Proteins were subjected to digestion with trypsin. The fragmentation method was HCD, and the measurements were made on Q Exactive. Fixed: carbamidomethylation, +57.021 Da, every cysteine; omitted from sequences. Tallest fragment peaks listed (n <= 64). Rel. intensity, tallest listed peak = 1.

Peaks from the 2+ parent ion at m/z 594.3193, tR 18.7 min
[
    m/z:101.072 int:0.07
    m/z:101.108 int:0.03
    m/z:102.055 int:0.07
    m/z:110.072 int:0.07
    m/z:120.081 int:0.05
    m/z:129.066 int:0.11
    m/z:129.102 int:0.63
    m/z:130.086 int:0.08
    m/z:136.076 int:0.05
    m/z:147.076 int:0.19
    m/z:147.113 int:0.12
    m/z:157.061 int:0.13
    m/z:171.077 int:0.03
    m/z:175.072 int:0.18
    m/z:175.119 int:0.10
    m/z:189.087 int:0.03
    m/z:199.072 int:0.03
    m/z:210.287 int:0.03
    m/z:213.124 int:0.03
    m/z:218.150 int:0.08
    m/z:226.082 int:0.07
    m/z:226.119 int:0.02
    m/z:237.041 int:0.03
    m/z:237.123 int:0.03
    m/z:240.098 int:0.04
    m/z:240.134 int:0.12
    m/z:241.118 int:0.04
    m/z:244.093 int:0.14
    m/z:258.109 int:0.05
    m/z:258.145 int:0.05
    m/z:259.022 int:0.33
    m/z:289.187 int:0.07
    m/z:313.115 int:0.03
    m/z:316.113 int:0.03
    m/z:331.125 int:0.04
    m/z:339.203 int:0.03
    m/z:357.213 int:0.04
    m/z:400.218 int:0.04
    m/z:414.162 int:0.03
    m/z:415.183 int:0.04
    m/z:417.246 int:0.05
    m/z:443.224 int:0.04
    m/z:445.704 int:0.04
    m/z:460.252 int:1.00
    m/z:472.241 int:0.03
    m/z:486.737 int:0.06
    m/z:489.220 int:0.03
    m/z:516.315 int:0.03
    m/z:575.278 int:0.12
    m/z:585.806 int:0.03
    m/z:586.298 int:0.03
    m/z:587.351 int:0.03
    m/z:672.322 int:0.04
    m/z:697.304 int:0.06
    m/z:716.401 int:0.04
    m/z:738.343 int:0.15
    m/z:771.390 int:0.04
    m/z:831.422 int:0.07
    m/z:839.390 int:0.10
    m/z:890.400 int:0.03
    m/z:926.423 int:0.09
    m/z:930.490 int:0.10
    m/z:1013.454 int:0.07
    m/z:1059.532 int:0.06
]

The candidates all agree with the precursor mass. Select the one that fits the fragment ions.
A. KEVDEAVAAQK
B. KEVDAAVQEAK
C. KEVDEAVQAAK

It is C, KEVDEAVQAAK. Count the b and y ions that match: 13 for A, 9 for B and 15 for C.

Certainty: 0.99
Ions assigned:
ion	m/z
imm. Q	101.072
a1	101.108
imm. E	102.055
y1-18	129.102
y1-17	130.086
y1	147.113
y2	218.150
b2-18	240.134
b2-17	241.118
b2	258.145
y3	289.187
int. DEA	316.113
b3-18	339.203
b3	357.213
y4-17	400.218
int. VDEA	415.183
y4	417.246
b4	472.241
y5	516.315
p-17^2	585.806
y6	587.351
b6	672.322
y7	716.401
b7	771.390
y8	831.422
y9	930.490
y10	1059.532